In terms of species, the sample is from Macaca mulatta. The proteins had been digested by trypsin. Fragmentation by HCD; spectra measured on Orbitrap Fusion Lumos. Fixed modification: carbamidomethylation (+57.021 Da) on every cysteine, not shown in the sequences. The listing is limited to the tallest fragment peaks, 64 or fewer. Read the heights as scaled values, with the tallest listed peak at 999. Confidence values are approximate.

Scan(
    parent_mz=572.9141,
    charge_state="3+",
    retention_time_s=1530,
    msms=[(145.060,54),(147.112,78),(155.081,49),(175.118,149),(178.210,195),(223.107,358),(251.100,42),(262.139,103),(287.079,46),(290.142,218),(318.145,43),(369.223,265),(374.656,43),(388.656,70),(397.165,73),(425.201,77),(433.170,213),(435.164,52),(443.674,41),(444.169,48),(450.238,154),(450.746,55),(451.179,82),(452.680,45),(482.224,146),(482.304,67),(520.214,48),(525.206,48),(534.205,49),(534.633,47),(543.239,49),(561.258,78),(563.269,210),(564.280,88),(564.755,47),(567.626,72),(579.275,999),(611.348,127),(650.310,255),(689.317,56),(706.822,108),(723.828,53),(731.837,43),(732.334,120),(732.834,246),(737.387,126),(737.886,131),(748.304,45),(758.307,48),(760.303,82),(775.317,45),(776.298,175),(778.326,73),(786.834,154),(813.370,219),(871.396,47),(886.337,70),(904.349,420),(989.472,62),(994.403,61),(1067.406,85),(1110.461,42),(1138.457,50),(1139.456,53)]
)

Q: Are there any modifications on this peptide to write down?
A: No, none.

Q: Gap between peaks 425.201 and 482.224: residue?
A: Subtraction gives 57.023, which matches the residue mass of glycine (G) (57.021).

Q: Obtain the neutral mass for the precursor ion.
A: 1715.720 Da [(m/z − 1.00728) × 3].

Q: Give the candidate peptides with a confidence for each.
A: GSCERDAQYAPGYDK [very strong, 99%]

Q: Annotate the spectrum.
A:
m/z 145.060: b_2
m/z 147.112: y_1
m/z 155.081: internal-PG
m/z 262.139: y_2
m/z 287.079: b_3-H2O
m/z 290.142: y_5++
m/z 318.145: internal-PGY
m/z 388.656: b_7++
m/z 425.201: y_3
m/z 433.170: internal-PGYD
m/z 443.674: b_8-H2O++
m/z 444.169: b_8-NH3++
m/z 452.680: b_8++
m/z 482.224: y_4
m/z 525.206: b_9-H2O++
m/z 534.205: b_9++
m/z 561.258: y_5-H2O
m/z 579.275: y_5
m/z 650.310: y_6
m/z 706.822: y_12++
m/z 748.304: a_7
m/z 776.298: b_7
m/z 778.326: y_13-NH3++
m/z 786.834: y_13++
m/z 813.370: y_7
m/z 886.337: b_8-H2O
m/z 904.349: b_8
m/z 1067.406: b_9
m/z 1110.461: y_10-NH3
m/z 1138.457: b_10
m/z 1139.456: b_10 isotope